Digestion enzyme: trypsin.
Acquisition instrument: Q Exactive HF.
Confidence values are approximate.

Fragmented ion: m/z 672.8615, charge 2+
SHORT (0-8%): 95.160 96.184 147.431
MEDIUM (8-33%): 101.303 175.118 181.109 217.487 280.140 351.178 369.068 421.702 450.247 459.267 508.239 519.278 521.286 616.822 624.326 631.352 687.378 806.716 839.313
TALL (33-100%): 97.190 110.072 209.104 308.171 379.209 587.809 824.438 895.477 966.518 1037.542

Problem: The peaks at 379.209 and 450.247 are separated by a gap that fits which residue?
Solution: Gap: 71.038 | Match: alanine (A) | Residue mass: 71.037

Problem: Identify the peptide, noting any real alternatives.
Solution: VAHAAAHVEANVR [99%]

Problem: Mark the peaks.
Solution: 110.072 imm. H; 308.171 b3; 966.518 y9; 209.104 int AH; 587.809 y11^2; 1037.542 y10; 824.438 y7; 895.477 y8; 379.209 b4; 450.247 b5; 687.378 y6; 521.286 b6; 280.140 int AHA; 181.109 int AH-CO; 175.118 y1; 519.278 y10^2; 459.267 y4; 351.178 int AHAA

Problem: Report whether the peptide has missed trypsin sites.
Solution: None present.